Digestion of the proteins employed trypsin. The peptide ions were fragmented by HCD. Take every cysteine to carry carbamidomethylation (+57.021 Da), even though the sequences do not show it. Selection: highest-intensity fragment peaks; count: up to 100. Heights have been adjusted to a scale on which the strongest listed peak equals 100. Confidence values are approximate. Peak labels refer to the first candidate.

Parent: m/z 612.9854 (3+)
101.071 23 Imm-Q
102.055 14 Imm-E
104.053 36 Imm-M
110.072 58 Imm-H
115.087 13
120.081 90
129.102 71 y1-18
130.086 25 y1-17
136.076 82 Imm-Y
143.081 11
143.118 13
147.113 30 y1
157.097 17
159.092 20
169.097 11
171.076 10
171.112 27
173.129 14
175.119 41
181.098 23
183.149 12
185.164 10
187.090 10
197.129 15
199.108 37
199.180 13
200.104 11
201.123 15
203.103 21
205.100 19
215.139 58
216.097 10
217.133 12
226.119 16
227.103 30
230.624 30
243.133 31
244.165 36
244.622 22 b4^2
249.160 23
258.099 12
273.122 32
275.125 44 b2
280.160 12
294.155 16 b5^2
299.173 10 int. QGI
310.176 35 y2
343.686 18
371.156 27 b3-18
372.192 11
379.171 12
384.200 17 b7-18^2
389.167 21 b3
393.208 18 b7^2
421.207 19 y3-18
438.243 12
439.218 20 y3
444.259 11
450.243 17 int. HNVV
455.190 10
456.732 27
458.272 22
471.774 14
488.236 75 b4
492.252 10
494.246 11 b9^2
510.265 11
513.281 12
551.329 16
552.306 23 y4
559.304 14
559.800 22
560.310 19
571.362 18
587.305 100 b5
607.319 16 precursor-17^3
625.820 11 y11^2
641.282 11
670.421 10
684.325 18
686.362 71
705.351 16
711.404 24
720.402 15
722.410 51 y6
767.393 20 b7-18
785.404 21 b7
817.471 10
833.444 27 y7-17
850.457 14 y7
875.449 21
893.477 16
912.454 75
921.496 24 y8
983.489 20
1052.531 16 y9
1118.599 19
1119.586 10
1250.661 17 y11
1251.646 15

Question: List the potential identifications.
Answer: HHNVVPTMAQGIIEYK
Assignment confidence: 99%